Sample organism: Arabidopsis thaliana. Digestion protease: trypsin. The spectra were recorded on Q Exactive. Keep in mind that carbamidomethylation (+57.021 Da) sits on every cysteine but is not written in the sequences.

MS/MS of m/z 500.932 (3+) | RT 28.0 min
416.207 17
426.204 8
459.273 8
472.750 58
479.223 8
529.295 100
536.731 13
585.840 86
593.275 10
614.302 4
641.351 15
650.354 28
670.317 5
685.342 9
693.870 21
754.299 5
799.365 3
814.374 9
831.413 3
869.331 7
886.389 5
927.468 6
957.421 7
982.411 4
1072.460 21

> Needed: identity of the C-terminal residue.
Arginine, symbol R.

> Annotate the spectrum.
416.207 -> y7 2+, 426.204 -> b5-H2O, 459.273 -> y3, 472.750 -> y8 2+, 529.295 -> y9 2+, 585.840 -> y10 2+, 614.302 -> y5-NH3, 641.351 -> y11-H2O 2+, 650.354 -> y11 2+, 685.342 -> y6-NH3, 693.870 -> y12 2+, 814.374 -> y7-NH3, 831.413 -> y7, 927.468 -> b10

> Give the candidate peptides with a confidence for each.
* GGSELLIEAGDQRR - 99%
Probably mixed in: TTLIDASEHDVDGK (3+), giving 670.317 -> y6, 886.389 -> y8, 957.421 -> y9, 1072.460 -> y10